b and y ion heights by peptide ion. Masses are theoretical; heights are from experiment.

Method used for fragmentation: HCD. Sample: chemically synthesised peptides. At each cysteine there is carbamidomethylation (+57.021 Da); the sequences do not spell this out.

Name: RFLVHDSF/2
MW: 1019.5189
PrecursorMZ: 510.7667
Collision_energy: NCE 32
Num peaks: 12
166.086 23 y1
253.118 8 y2
304.177 2 b2
327.198 34 b5^2
384.711 100 b6^2
417.261 11 b3
428.227 44 b7^2
505.204 11 y4
516.329 80 b4
653.388 25 b5
768.415 10 b6
855.447 2 b7

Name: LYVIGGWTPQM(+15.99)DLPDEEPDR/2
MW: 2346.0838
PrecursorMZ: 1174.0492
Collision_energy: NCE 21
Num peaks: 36
175.119 8 y1
277.155 10 b2
376.223 30 b3
387.199 47 y3
489.307 13 b4
516.241 20 y4
546.329 9 b5
603.350 9 b6
645.284 7 y5
729.314 5 y12^2
760.311 3 y6
779.838 4 y13^2
789.429 37 b7
857.364 89 y7
872.878 3 y14^2
890.477 69 b8
901.388 7 y15^2
929.899 29 y16^2
970.448 12 y8
986.441 33 y17^2
1035.975 19 y18^2
1085.475 8 y9
1117.507 1 y19^2
1232.510 5 y10
1262.624 4 b11
1360.568 4 y11
1377.651 9 b12
1457.621 100 y12
1490.735 33 b13
1558.669 36 y13
1744.748 6 y14
1801.770 9 y15
1831.857 5 b16
1858.791 14 y16
1960.900 6 b17
1971.875 2 y17

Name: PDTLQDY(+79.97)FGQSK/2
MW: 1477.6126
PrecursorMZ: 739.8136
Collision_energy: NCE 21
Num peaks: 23
147.113 24 y1
213.087 39 b2
234.145 47 y2
314.135 57 b3
362.203 6 y3
419.225 29 y4
427.219 59 b4
555.277 56 b5
566.293 35 y5
583.250 5 y9^2
633.774 37 y10^2
670.304 52 b6
809.323 63 y6
913.334 17 b7
924.350 100 y7
1052.408 68 y8
1060.402 21 b8
1117.424 5 b9
1165.493 45 y9
1245.482 21 b10
1266.540 42 y10
1332.514 8 b11
1381.567 13 y11

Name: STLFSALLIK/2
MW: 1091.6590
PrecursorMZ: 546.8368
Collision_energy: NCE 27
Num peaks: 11
147.113 8 y1
189.087 12 b2
260.197 6 y2
302.171 8 b3
373.281 4 y3
449.239 4 b4
452.797 4 y8^2
557.402 6 y5
644.434 33 y6
791.503 100 y7
904.587 19 y8

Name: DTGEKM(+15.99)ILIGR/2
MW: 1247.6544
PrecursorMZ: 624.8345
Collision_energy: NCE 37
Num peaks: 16
175.119 47 y1
217.082 11 b2
232.140 54 y2
274.103 9 b3
345.224 51 y3
403.146 16 b4
423.765 18 y7^2
458.309 79 y4
516.797 14 y9^2
567.321 19 y10^2
571.393 100 y5
718.428 37 y6
791.360 11 b7
846.523 16 y7
975.566 9 y8
1032.587 12 y9

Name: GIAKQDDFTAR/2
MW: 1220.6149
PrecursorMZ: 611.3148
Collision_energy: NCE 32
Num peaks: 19
171.113 28 b2
175.119 11 y1
242.150 7 b3
246.156 4 y2
347.204 6 y3
370.245 3 b4
426.696 1 y7^2
490.743 45 y8^2
494.272 32 y4
498.303 8 b5
526.262 45 y9^2
582.804 3 y10^2
609.299 26 y5
613.330 3 b6
724.326 49 y6
728.357 4 b7
852.385 100 y7
980.480 25 y8
1051.517 28 y9

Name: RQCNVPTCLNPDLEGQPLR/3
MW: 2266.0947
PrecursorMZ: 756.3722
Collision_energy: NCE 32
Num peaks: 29
175.119 11 y1
280.124 3 b4^2
285.167 2 b2
329.658 6 b5^2
378.185 3 b6^2
385.256 22 y3
428.708 4 b7^2
508.724 2 b8^2
512.775 22 y9^2
559.241 17 b4
565.266 1 b9^2
570.336 39 y5
658.309 88 b5
670.814 1 b11^2
699.378 24 y6
755.362 2 b6
805.404 2 y14^2
812.462 43 y7
856.409 17 b7
927.489 22 y8
990.457 1 b17^2
1016.440 20 b8
1024.542 100 y9
1129.524 12 b9
1138.585 23 y10
1243.567 29 b10
1251.669 6 y11
1411.700 2 y12
1609.800 1 y14

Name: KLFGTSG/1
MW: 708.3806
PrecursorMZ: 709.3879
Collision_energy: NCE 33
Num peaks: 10
163.071 31 y2
242.186 27 b2
264.119 41 y3
321.140 23 y4
389.255 89 b3
446.276 33 b4
468.209 100 y5
547.324 51 b5
581.293 30 y6
634.356 27 b6

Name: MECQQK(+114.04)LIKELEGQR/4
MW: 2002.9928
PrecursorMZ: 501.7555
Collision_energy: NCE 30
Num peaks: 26
175.119 17 y1
261.090 40 b2
301.666 3 y5^2
303.178 7 y2
360.199 85 y3
421.121 18 b3
430.235 78 y7^2
443.261 11 y10^3
460.192 8 b6^2
468.232 11 b10^3
486.777 55 y8^2
489.242 100 y4
543.319 82 y9^2
549.180 14 b4
581.977 82 y13^3
602.326 55 y5
624.991 33 y14^3
637.323 6 b9^2
664.388 62 y10^2
677.238 16 b5
701.844 12 b10^2
728.418 30 y11^2
731.368 69 y6
792.447 24 y12^2
859.463 34 y7
972.547 6 y8

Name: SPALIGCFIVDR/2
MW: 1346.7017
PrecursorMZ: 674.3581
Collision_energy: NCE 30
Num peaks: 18
175.119 10 y1
185.092 15 b2
256.129 50 b3
290.146 3 y2
369.213 41 b4
389.214 4 y3
482.297 10 b5
490.255 1 y8^2
502.298 3 y4
539.319 1 b6
546.797 1 y9^2
630.842 8 y11^2
649.367 5 y5
809.397 10 y6
866.419 100 y7
979.503 67 y8
1092.587 21 y9
1163.624 16 y10

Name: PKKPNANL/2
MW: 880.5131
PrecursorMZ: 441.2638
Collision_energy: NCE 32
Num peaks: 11
132.102 27 y1
226.155 89 b2
246.145 29 y2
318.695 40 b6^2
354.250 33 b3
375.716 67 b7^2
528.278 70 y5
636.383 65 b6
656.373 100 y6
750.426 43 b7
784.468 98 y7

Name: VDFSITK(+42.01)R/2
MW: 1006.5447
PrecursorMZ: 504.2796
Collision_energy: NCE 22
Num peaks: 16
175.119 7 y1
215.103 61 b2
280.182 2 y4^2
345.224 10 y2
362.171 21 b3
397.232 100 y6^2
446.272 75 y3
449.203 14 b4
454.745 6 y7^2
559.356 49 y4
562.287 8 b5
646.388 75 y5
663.335 1 b6
793.457 76 y6
833.440 1 b7
908.484 29 y7